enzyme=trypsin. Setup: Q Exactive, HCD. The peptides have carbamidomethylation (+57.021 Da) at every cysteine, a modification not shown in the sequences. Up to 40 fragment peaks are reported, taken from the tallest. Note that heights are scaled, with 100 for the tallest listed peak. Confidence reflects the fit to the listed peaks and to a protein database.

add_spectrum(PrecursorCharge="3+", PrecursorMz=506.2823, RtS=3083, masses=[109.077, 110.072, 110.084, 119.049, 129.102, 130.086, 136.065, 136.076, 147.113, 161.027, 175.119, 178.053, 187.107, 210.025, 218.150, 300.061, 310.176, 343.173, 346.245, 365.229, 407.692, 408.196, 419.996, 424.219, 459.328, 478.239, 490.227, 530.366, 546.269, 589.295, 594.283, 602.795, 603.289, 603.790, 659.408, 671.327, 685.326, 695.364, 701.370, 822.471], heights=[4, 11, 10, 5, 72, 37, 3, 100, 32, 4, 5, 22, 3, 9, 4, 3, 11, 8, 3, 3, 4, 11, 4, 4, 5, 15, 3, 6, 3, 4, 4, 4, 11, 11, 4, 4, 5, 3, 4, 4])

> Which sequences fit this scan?
KVHMAQYEALKAK 0.99

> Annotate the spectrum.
{"imm(H)": 110.072, "y1-H2O": 129.102, "y1-NH3": 130.086, "imm(Y)": 136.076, "y1": 147.113, "y2": 218.150, "y3": 346.245, "b3": 365.229, "y4": 459.328, "y5": 530.366, "y6": 659.408, "b6": 695.364, "y7": 822.471}

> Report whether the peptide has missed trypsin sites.
The missed-cleavage count is 2, with no cut after K1 and K11.

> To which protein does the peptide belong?
Ribosomal protein L11, putative (LtaPh_2722900, A0A640KJI4, Leishmania tarentolae), residues 219 to 231.

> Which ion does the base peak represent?
m/z 136.076 is assigned as imm(Y), that is, the immonium ion of tyrosine.